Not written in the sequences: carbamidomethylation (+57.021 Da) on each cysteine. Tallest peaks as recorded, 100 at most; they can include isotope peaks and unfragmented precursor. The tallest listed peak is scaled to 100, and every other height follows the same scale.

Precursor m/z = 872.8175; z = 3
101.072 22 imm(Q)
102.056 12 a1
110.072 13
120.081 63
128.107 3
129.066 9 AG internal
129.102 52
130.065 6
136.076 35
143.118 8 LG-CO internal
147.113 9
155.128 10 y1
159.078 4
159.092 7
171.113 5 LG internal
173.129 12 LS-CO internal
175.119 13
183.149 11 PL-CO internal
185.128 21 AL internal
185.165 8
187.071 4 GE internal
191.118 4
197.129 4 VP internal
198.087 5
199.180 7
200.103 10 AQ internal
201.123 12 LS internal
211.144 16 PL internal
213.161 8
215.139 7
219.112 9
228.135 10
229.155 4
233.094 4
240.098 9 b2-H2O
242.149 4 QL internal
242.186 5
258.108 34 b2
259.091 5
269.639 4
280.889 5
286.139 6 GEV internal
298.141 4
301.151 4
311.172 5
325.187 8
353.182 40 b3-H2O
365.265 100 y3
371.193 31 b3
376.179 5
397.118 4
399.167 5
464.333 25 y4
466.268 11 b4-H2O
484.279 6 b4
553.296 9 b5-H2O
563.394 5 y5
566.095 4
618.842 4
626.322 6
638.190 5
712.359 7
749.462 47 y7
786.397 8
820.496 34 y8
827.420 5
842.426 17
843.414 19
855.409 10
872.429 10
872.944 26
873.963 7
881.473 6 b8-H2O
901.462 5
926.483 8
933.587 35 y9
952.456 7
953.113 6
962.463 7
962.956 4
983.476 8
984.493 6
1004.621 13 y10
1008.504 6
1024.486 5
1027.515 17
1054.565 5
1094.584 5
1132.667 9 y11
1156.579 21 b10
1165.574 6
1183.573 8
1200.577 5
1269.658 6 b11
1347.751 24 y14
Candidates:
#1 EQLLSSLQQELGSAQALAGEVVPLK(+8) (99%)
Modified residues: a heavy SILAC label on K25; Molecular formula: C108[13C]6H194N28[15N]2O39; Monoisotopic mass: 2615.4261 Da; Cleavages seen: 14 of 24; Observed mass: 2615.431 Da; Order not fixed by the main ion series: E1-Q2, S5-E10, G12-A14, G19-E20, P23-L24

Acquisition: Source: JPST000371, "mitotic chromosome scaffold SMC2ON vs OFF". Taxon: Gallus gallus. The sample: material: mitotic chromosome scaffold; silac mix: SMC2 on versus SMC2 off. enzyme=trypsin. Instrument for these spectra: LTQ Orbitrap Velos.